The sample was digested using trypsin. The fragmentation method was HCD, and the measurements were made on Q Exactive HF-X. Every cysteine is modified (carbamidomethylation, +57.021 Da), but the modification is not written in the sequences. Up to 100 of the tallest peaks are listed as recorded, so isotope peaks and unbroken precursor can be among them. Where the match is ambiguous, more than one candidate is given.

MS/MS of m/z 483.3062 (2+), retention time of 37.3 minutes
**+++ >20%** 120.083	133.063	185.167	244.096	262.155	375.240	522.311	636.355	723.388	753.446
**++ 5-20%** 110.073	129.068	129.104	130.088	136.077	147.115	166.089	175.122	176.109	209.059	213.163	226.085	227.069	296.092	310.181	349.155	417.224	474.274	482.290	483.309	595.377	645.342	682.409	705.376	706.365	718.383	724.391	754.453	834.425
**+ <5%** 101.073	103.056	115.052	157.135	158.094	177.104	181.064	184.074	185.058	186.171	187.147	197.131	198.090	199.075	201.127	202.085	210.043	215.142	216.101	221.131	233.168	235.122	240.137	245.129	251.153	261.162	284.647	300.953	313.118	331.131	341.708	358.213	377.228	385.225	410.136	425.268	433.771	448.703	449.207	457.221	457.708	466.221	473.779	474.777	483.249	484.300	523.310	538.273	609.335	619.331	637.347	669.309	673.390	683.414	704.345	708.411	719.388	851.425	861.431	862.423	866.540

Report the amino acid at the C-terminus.
Arginine (R)

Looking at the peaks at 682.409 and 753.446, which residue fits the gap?
They sit 71.037 apart, and that matches alanine (A) (residue mass 71.037).

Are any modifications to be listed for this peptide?
None to report.

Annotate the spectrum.
110.07: immonium H | 158.09: y1-NH3 | 175.12: y1 | 185.17: a2 | 186.17: a2 isotope | 213.16: b2 | 341.71: y6++ | 377.23: y7++ | 425.27: y3 | 433.77: y8++ | 595.38: y5 | 682.41: y6 | 683.41: y6 isotope | 753.45: y7 | 754.45: y7 isotope | 866.54: y8

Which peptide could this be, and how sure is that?
VLASLGHIR (prob. 99%)
Likely co-fragmented peptide: DQSNFLSR (2+), giving 244.10: b2 | 262.16: y2 | 331.13: b3 | 375.24: y3 | 522.31: y4 | 636.36: y5 | 723.39: y6